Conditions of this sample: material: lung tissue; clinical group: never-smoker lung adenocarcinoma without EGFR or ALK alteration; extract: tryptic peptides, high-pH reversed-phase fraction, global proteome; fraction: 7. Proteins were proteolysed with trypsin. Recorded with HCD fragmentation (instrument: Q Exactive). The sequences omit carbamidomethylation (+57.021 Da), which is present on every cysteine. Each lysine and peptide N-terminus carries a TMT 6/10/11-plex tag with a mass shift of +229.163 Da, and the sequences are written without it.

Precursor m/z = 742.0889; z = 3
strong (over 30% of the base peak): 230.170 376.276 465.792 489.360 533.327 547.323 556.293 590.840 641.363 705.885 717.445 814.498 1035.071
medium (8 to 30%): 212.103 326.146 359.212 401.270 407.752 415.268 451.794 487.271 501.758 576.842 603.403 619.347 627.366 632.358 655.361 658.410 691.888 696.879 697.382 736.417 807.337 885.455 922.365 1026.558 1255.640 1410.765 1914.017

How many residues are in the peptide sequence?
Residues: 13.

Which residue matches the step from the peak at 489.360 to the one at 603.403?
The spacing comes out at 114.043. That corresponds to asparagine (N), residue mass 114.043.

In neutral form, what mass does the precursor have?
2223.245 Da = 3 × (m/z − 1.00728).

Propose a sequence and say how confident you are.
NKQTYSTEPNNLK, 99%

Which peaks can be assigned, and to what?
376.276 = y(1); 489.360 = y(2); 603.403 = y(3); 717.445 = y(4); 814.498 = y(5); 407.752 = y(5)++; 415.268 = b(3)++; 465.792 = b(4)++; 547.323 = b(5)++; 590.840 = b(6)++; 641.363 = b(7)++; 1410.765 = b(8); 705.885 = b(8)++; 632.358 = b(7)-H2O++; 696.879 = b(8)-H2O++; 736.417 = precursor-NH3+++; 212.103 = internal-PN; 326.146 = internal-PNN; 230.170 = whole tag; 697.382 = b(8)-H2O++ 13C

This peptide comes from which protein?
Large ribosomal subunit protein eL28 (RPL28, P46779), residues 21 to 33.

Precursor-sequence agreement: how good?
The m/z calculates to 742.0895, so the error is -0.9 ppm.